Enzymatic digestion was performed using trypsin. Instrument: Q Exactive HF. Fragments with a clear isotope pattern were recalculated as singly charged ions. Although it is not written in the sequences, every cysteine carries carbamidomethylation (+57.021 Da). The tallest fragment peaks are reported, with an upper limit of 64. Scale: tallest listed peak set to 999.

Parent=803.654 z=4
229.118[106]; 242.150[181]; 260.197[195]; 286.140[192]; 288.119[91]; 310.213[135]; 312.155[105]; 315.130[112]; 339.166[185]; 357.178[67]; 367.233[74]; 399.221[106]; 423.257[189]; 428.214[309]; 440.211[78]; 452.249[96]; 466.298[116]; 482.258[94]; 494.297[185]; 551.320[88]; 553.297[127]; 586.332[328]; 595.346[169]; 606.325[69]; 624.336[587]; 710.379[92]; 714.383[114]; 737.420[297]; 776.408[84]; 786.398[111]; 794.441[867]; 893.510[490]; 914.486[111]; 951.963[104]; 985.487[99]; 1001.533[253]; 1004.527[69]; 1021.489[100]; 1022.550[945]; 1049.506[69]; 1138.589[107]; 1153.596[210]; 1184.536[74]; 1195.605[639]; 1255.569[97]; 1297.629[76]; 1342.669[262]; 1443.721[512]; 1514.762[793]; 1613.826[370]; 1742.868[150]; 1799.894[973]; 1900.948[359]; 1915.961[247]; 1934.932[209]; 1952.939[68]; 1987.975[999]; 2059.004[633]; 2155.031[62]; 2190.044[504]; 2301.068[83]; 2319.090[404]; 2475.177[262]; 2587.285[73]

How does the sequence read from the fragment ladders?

The precursor is at m/z 803.654, its charge is 4+, and its neutral mass is 3210.587 Da.

The y series is read from the C-terminus and starts from water plus a proton (19.018):
y2 260.197: +241.179 = a gap (could be K + L/I, in either order)
y3 423.257: +163.060 = Y
y4 494.297: +71.040 = A
y6 786.398: +292.101 = a gap (could be E + Y, in either order)
y7 914.486: +128.088 = K
y8 1001.533: +87.047 = S
y9 1138.589: +137.056 = H
y10 1195.605: +57.016 = G
y11 1342.669: +147.064 = F
y12 1443.721: +101.052 = T
y13 1514.762: +71.041 = A
y14 1613.826: +99.064 = V
y15 1742.868: +129.042 = E
y16 1799.894: +57.026 = G
y17 1900.948: +101.054 = T
y18 1987.975: +87.027 = S
y19 2059.004: +71.029 = A
y20 2190.044: +131.040 = M
y21 2319.090: +129.046 = E
y? 2475.177: +156.087 = a gap (could be R, or G + V, in either order)
Taking the last y ion from MH+ leaves 736.42 = a gap (residues unknown)

b ions in order from the N-terminus, measured from a proton (1.007):
b? 242.150: +241.143 = a gap (could be L/I + Q, in either order)
b? 428.214: +186.064 = a gap (could be W, or A + D, or E + G, in either order)
b? 624.336: +196.122 = a gap (could be P + V, in either order)
b? 737.420: +113.084 = L/I
b? 794.441: +57.021 = G
b? 893.510: +99.069 = V
b? 1022.550: +129.040 = E
b? 1153.596: +131.046 = M

So far the sequence reads [gap 241.143][gap 186.064][gap 196.122]LGVEMASTGEVATFGHSK[gap 292.101]AY[gap 241.179], with masses in place of the unread parts. Leu and Ile weigh the same, so both are written L.

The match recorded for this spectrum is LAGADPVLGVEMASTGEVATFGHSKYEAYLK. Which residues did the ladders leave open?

Gap 241.143 -> LAG (241.143)
Gap 186.064 -> AD (186.064)
Gap 196.122 -> PV (196.121)
Gap 292.101 -> YE (292.106)
Gap 241.179 -> LK (241.179)
Peptide mass: 3210.591 Da (calculated).

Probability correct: 99%
Peaks accounted for:
260.20: y2
423.26: y3
494.30: y4
786.40: y6
914.49: y7
1001.53: y8
1138.59: y9
1195.61: y10
1342.67: y11
1443.72: y12
1514.76: y13
1613.83: y14
1742.87: y15
1799.89: y16
1900.95: y17
1987.98: y18
2059.00: y19
2190.04: y20
2319.09: y21
2475.18: y23
242.15: b3
428.21: b5
624.34: b7
737.42: b8
794.44: b9
893.51: b10
1022.55: b11
1153.60: b12
985.49: y18-18^2
1021.49: y19-17^2
2301.07: y21-18
606.33: b7-18
1004.53: b11-18
229.12: int VE
286.14: int GVE
288.12: int TGE
310.21: int PVL
312.16: int DPV
315.13: int AGAD
357.18: int GEVA
367.23: int PVLG
399.22: int LGVE
466.30: int PVLGV
595.35: int PVLGVE